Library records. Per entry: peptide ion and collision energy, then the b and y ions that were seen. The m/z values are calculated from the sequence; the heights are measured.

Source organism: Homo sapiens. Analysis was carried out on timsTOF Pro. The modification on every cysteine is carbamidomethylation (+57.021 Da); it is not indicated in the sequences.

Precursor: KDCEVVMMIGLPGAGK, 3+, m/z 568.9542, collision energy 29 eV
(204.134 36.89) = y2,(244.129 20.15) = b2,(275.171 33.08) = y3,
(332.193 40.67) = y4,(429.246 74.12) = y5,(431.694 35.35) = b7(2+),
(533.202 61.96) = b4,(542.330 32.69) = y6,(599.351 100.00) = y7,
(632.271 31.18) = b5,(651.351 27.37) = y13(2+),(687.335 20.15) = b12(2+),
(712.435 65.04) = y8,(731.339 66.16) = b6,(731.367 23.19) = y14(2+),
(843.476 69.19) = y9,(862.380 74.90) = b7,(974.516 21.29) = y10,
(993.420 29.27) = b8

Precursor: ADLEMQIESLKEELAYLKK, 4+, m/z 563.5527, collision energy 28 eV
(275.208 26.49) = y2,(276.181 67.58) = y4(2+),(300.155 38.82) = b3,
(388.292 32.42) = y3,(429.198 26.93) = b4,(551.355 68.51) = y4,
(560.238 17.35) = b5,(561.332 47.49) = y9(2+),(617.874 35.62) = y10(2+),
(622.392 64.40) = y5,(661.390 57.08) = y11(2+),(688.297 42.92) = b6,
(725.911 55.27) = y12(2+),(735.476 57.52) = y6,(782.453 43.38) = y13(2+),
(801.381 26.93) = b7,(846.483 29.22) = y14(2+),(864.519 31.52) = y7,
(912.003 100.00) = y15(2+),(976.524 20.09) = y16(2+),(993.562 36.08) = y8,
(1121.656 14.16) = y9

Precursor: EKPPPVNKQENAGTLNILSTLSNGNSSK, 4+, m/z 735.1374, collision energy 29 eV
(321.177 46.85) = y3,(435.220 46.39) = y4,(454.228 36.23) = y9(2+),
(492.241 31.88) = y5,(497.744 36.72) = y10(2+),(606.284 28.98) = y6,
(631.330 39.62) = b11(2+),(666.849 77.78) = b12(2+),(693.316 100.00) = y7,
(745.884 75.83) = b14(2+),(774.915 54.59) = y15(2+),(802.426 24.63) = b15(2+),
(806.400 69.09) = y8,(838.944 31.40) = y17(2+),(859.447 52.20) = b16(2+),
(907.448 34.79) = y9,(915.989 85.50) = b17(2+),(972.531 18.36) = b18(2+),
(994.480 27.54) = y10,(1016.047 27.54) = b19(2+),(1066.571 32.37) = b20(2+),
(1107.564 29.96) = y11